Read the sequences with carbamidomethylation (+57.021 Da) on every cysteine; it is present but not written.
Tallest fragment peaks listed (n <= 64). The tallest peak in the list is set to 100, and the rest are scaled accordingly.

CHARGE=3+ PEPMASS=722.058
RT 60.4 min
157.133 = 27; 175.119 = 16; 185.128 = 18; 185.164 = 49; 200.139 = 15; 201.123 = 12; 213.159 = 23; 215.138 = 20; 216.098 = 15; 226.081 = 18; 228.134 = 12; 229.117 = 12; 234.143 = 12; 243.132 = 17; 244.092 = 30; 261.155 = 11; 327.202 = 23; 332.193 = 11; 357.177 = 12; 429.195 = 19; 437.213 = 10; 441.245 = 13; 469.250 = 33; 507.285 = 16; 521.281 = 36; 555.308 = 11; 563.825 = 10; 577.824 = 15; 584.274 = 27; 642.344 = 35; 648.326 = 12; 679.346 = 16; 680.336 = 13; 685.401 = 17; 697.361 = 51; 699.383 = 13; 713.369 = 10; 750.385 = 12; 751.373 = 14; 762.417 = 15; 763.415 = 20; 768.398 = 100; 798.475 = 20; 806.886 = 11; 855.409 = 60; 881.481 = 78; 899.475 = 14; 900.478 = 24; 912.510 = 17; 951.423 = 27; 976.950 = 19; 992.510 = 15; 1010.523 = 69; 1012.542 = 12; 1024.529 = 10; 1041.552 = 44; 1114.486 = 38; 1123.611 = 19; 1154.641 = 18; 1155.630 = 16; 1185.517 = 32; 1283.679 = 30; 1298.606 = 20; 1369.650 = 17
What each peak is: y2 at 261.155, y3 at 332.193, y4 at 469.250, y5 at 584.274, y6 at 697.361, y7 at 768.398, y8 at 881.481, y8²⁺ at 441.245, y9 at 1010.523, y10 at 1123.611, b7 at 798.475, b8 at 912.510, b9 at 1041.552, b9²⁺ at 521.281, b10 at 1154.641, b10²⁺ at 577.824, b11 at 1283.679, b11²⁺ at 642.344, y6-H2O at 679.346, y6-NH3 at 680.336, y7-H2O at 750.385, y7-NH3 at 751.373, y9-H2O at 992.510, b9-NH3 at 1024.529, IA-CO internal at 157.133, IA internal at 185.128, IN-CO internal at 200.139, DI-CO internal at 201.123, LE-CO internal at 215.138, NE-CO internal at 216.098, NE-H2O internal at 226.081, IN internal at 228.134, DI internal at 229.117, LE internal at 243.132, NE internal at 244.092, INE internal at 357.177, LEAD internal at 429.195, ALDH internal at 437.213
Call: KKLEADINELEIALDHANK (confidence 0.99)
Modified residues: none
Chemical formula: C94H158N26O32
Theoretical neutral mass: 2163.1535 Da
Explained intensity: 64%
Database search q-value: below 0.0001
Stretches of unproven order: K1-I7, N18-K19
Likely co-fragmented peptide: VINEPTAAALAYGMDKTEDR/3 at m/z 722.36, with y1 at 175.119, b2 at 213.159, b3 at 327.202, y5 at 648.326, y8 at 951.423, y9 at 1114.486, y10 at 1185.517, y11 at 1298.606

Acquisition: The sample derives from Nasonia vitripennis. For digestion, trypsin was used. Acquisition was done on Q Exactive HF.